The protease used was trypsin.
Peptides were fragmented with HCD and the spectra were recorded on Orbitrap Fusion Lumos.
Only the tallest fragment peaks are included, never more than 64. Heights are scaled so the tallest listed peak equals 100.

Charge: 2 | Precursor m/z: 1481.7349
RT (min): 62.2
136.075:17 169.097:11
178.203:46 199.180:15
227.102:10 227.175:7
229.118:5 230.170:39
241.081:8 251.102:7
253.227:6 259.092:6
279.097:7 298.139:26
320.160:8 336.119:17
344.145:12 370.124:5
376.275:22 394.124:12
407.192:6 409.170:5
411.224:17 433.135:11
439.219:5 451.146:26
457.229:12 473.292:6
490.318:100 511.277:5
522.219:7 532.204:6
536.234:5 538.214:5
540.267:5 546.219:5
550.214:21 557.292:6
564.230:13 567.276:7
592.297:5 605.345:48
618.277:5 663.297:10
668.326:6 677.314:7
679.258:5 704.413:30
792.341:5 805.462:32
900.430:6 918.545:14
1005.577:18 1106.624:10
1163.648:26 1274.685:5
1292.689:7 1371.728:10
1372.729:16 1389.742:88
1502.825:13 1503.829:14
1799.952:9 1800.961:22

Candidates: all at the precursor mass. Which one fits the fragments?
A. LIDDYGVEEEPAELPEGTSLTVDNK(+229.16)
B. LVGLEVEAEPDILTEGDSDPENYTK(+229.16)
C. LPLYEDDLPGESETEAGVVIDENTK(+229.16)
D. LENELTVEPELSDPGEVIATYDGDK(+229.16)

Choose A, LIDDYGVEEEPAELPEGTSLTVDNK(+229.16).

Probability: 99%
What each peak is: 136.075 -> Imm-Y, 169.097 -> internal PA, 199.180 -> a2, 227.102 -> internal EP, 227.175 -> b2, 229.118 -> internal ID, 230.170 -> intact tag, 241.081 -> internal EE-H2O, 251.102 -> internal DY-CO, 259.092 -> internal EE, 279.097 -> internal DY, 298.139 -> internal EPA, 320.160 -> internal YGV, 336.119 -> internal DYG, 344.145 -> internal IDD, 376.275 -> y1, 394.124 -> internal DDY, 411.224 -> internal PAEL, 439.219 -> b4-H2O, 451.146 -> internal DDYG, 457.229 -> b4, 473.292 -> y2-NH3, 490.318 -> y2, 605.345 -> y3, 677.314 -> b6, 704.413 -> y4, 805.462 -> y5, 918.545 -> y6, 1005.577 -> y7, 1106.624 -> y8, 1163.648 -> y9, 1274.685 -> y10-H2O, 1292.689 -> y10, 1371.728 -> y11-H2O, 1372.729 -> y11-H2O iso1, 1389.742 -> y11, 1502.825 -> y12, 1503.829 -> y12 iso1, 1799.952 -> y15